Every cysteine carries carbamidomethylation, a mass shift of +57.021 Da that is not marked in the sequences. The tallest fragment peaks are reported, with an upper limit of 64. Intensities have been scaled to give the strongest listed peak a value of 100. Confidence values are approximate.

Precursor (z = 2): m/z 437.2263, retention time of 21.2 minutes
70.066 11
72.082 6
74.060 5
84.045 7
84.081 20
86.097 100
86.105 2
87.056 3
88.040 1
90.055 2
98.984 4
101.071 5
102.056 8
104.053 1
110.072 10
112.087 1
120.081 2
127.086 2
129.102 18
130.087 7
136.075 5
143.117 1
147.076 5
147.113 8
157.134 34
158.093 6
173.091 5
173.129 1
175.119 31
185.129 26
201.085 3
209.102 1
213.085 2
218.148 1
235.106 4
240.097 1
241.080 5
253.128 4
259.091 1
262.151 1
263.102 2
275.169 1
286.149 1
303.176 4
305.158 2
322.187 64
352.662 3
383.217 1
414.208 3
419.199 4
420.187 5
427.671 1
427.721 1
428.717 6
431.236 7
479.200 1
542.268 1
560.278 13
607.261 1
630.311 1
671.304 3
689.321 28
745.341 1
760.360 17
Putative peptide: LAEEQQR
Match confidence: 50%
Also possible: IAEEQQR 50%
Leucine and isoleucine cannot be told apart here.
Annotated peaks, taking the likeliest candidate: 84.045 immonium E-H2O, 86.097 immonium L/I, 101.071 immonium Q, 102.056 immonium E, 112.087 immonium R-NH3, 157.134 a2, 158.093 y1-NH3, 173.091 internal AE-CO, 175.119 y1, 185.129 b2, 201.085 internal AE, 241.080 internal EE-H2O, 259.091 internal EE, 286.149 y2-NH3, 303.176 y2, 414.208 y3-NH3, 431.236 y3, 542.268 y4-H2O, 560.278 y4, 671.304 y5-H2O, 689.321 y5, 760.360 y6

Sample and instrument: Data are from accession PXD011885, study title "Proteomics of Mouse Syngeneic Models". The sample was sourced from Mus musculus. The protein sample was treated with trypsin for digestion. Instrument = Q Exactive; fragmentation = HCD.